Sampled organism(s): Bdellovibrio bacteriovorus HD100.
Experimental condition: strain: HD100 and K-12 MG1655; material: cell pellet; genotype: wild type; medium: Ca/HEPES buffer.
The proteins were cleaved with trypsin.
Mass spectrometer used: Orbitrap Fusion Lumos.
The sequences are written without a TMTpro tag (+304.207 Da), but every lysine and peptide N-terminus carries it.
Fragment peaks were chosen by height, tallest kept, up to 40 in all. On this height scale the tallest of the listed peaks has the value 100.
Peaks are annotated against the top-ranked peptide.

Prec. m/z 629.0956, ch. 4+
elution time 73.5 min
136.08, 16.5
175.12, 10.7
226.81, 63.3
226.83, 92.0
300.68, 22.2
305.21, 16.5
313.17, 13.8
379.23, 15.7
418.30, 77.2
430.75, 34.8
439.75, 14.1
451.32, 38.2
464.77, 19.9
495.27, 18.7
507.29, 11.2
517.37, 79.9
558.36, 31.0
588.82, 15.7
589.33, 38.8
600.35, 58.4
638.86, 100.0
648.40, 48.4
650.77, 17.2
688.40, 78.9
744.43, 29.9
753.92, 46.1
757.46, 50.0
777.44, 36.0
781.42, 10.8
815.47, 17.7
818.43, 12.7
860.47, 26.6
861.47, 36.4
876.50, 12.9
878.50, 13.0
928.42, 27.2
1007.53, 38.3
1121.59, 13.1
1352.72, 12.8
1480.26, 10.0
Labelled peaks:
451.32: y1
589.33: y8++
638.86: y9++
688.40: y10++
753.92: y11++
818.43: y12++
418.30: b1
517.37: b2
648.40: b3
777.44: b4
878.50: b5
1007.53: b6
305.21: tag ion
Rank 1: LVMETEMVVGRPEEGTK, 99%
Error: +0.3 ppm | Intensity explained: 47% | Precursor neutral mass: 2512.353 Da